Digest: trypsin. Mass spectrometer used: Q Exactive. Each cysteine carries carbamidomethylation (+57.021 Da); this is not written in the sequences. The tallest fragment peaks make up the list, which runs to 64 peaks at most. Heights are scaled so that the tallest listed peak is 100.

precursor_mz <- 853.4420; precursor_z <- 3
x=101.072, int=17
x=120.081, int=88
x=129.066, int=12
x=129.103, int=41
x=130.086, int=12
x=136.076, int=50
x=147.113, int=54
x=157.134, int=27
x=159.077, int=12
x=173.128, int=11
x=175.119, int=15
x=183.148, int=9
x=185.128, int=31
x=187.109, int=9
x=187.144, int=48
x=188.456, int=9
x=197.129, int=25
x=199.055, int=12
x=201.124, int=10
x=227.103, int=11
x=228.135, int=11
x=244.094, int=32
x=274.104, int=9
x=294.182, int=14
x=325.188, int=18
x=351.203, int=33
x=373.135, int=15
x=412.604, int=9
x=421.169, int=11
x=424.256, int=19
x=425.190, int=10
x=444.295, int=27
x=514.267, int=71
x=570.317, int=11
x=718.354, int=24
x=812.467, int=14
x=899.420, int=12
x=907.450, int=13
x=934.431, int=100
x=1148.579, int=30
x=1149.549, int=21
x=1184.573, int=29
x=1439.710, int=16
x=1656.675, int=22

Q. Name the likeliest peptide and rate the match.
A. ALGTVQIEEDQIITLSEGFYGFK, very high, 99%

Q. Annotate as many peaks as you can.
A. 147.11 is y1, 294.18 is y2, 351.20 is y3, 514.27 is y4, 718.35 is y6, 934.43 is y8, 185.13 is b2, 1184.57 is b11, 129.10 is y1-H2O, 130.09 is y1-NH3, 325.19 is b4-H2O, 424.26 is b5-H2O, 157.13 is a2, 159.08 is int GT, 173.13 is int TV-CO, 201.12 is int TV, 228.14 is int VQ, 244.09 is int DQ, 274.10 is int SEG, 373.14 is int EDQ, 421.17 is int SEGF, 101.07 is imm. Q, 120.08 is imm. F, 136.08 is imm. Y

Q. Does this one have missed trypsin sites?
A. Zero.

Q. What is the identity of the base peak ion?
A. The signal at m/z 934.431 corresponds to y8, namely the last 8 residues (SEGFYGFK), charge 1+.

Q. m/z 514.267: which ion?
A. Peak at m/z 514.267, assigned y4: the last 4 residues (YGFK), charge 1+.